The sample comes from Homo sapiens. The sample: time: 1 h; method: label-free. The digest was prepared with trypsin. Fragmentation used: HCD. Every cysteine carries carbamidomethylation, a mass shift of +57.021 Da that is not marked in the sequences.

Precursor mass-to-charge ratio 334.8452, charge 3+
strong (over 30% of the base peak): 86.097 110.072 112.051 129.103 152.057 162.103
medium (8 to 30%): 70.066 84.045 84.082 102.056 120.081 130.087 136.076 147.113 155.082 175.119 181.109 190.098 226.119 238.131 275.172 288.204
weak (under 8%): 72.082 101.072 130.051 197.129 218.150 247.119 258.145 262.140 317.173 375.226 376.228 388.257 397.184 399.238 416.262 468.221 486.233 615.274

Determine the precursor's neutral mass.
Taking the proton mass 1.00728 off the m/z and then multiplying by 3 gives 1001.514 Da.

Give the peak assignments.
147.113 [y1 +K], 218.150 [y2 +A], 275.172 [y3 +G], 388.257 [y4 +L], 486.233 [b4], 615.274 [b5 +E], 129.103 [y1-H2O], 130.087 [y1-NH3], 258.145 [y3-NH3], 397.184 [b3-H2O], 468.221 [b4-H2O], 102.056 [a1], 84.045 [Imm-E-H2O], 84.082 [Imm-K-NH3], 86.097 [Imm-L/I]

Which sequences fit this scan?
1) EREAELGAK, probability 99%

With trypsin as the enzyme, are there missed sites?
Cleavage did not occur after R2; the total is 1.

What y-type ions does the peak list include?
y1, y2, y3 and y4.

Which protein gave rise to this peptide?
Polyadenylate-binding protein 4 (PABPC4, Q13310), residues 178 to 186.

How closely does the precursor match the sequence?
Expected m/z 334.8453; deviation -0.4 ppm.